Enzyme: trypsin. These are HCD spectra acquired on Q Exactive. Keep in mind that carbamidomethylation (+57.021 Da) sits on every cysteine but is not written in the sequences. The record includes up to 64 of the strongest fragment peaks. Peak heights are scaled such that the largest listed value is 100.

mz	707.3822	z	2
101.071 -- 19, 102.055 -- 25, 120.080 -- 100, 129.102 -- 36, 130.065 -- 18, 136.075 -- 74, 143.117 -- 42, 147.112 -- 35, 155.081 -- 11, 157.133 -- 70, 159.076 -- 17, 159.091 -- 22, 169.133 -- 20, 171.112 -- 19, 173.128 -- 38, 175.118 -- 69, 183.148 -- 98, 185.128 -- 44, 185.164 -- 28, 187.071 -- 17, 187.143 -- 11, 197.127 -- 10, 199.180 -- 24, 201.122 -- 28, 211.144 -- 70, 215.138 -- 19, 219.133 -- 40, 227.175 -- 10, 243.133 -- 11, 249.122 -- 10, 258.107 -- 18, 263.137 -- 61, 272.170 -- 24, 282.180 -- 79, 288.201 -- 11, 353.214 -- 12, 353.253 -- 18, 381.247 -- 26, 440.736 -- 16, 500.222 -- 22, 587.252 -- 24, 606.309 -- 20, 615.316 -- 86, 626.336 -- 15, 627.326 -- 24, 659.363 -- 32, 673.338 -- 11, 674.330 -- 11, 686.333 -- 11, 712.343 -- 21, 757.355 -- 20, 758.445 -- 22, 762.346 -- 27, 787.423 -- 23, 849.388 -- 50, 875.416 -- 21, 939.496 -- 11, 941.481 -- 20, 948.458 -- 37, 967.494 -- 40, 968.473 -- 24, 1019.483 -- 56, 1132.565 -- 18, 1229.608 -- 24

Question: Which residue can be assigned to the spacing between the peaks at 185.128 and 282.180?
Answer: Spacing 97.052 -> proline (P), residue mass 97.053.

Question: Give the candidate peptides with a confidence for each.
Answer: AIPLAVSGAFHSPF
Estimated probability: 0.99

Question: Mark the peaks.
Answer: 120.08 = immonium F, 615.32 = y12++, 282.18 = b3+, 157.13 = a2+, 263.14 = y2+, 1019.48 = y10+, 849.39 = y8+, 185.13 = b2+, 948.46 = y9+, 762.35 = y7+, 381.25 = int. PLAV, 1229.61 = y12+, 606.31 = y12-H2O++, 1132.57 = y11+

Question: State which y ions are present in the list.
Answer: y2, y7, y8, y9, y10, y11 and y12.

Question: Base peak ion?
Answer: The ion immonium F accounts for m/z 120.080: the immonium ion of phenylalanine.